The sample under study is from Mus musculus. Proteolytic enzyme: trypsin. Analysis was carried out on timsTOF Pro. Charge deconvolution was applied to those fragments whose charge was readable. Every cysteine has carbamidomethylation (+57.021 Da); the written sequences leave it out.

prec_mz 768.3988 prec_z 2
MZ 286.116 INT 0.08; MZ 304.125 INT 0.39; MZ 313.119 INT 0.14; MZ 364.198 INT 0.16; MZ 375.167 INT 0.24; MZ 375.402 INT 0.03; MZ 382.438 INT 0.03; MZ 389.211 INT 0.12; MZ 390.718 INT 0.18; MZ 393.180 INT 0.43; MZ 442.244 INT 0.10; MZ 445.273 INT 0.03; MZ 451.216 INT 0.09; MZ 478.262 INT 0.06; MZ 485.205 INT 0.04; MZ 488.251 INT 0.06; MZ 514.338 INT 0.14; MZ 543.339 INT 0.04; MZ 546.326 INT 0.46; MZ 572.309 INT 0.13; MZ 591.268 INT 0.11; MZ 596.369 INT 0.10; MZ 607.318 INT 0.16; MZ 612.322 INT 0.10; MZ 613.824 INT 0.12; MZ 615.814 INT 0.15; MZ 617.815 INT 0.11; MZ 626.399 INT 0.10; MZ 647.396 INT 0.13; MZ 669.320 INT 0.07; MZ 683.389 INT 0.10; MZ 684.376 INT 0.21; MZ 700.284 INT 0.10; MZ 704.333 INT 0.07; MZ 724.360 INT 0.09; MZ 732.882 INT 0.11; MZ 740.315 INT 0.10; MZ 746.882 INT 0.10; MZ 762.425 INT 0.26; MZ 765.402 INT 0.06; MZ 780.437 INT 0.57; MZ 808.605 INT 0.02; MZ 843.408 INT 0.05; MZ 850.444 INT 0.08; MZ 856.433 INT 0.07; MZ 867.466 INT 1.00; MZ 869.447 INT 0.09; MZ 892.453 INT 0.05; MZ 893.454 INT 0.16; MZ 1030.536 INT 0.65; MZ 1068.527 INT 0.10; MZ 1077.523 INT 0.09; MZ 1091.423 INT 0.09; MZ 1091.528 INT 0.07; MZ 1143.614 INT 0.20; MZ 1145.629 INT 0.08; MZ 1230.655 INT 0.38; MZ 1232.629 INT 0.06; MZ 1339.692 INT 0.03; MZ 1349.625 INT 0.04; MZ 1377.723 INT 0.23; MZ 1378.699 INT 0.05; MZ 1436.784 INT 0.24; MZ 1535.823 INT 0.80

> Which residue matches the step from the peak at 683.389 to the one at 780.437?
The difference is 97.048, which corresponds to proline (P), residue mass 97.053.

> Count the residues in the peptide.
The peptide has 14 residues.

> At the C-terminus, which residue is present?
Lysine, K.

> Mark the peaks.
- y4, 445.273
- y5 +T, 546.326
- y6 +H, 683.389
- y7 +P, 780.437
- y7^2+, 390.718
- y8 +S, 867.466
- y9 +Y, 1030.536
- y10 +I, 1143.614
- y10^2+, 572.309
- y11 +S, 1230.655
- y12 +F, 1377.723
- y13^2+ +S, 732.882
- b4, 393.180
- b6 +IY, 669.320
- b10, 1091.528
- y7-H2O, 762.425
- y8-NH3, 850.444
- y11-NH3^2+, 607.318
- y13-NH3^2+, 724.360
- b4-H2O, 375.167
- b5-H2O, 488.251

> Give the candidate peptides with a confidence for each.
ASFSIYSPHTGIQK - high